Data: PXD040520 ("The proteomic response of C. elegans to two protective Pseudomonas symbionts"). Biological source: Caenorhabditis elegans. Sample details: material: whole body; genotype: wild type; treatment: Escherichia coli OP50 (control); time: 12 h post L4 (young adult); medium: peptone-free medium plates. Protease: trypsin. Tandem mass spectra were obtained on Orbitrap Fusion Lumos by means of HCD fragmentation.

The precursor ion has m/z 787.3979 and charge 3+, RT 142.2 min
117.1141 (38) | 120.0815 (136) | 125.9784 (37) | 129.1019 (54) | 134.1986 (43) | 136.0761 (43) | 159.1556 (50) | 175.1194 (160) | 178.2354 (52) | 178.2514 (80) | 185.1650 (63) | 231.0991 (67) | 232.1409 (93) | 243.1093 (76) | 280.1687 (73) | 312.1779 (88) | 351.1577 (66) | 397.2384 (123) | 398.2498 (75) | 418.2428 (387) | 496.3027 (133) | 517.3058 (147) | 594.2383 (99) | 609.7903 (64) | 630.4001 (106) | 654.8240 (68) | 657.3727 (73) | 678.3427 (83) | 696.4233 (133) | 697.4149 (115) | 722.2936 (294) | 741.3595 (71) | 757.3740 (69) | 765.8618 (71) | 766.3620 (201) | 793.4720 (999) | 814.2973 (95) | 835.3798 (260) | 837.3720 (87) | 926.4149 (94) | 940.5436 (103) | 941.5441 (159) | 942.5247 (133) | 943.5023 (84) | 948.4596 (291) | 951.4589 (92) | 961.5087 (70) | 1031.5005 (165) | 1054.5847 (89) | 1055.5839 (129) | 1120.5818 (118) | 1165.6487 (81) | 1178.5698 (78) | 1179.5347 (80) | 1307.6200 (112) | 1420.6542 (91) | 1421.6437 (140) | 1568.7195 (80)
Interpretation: C(pyrocam)EALHQLLTEQNFPSIAIHR
How sure: likely
Explained peaks: y7 = 793.47, b6 = 722.29, b8 = 948.46, b7 = 835.38, b9-H2O = 1031.50, y1 = 175.12, immonium F = 120.08, y4 = 496.30, y6 = 696.42, y7 2+ = 397.24, y8 = 940.54, b5 = 594.24, b12 = 1420.65, y9 = 1054.58, y2 = 312.18, y16-H2O 2+ = 943.50, b10 = 1178.57, internal QN = 243.11, internal TE = 231.10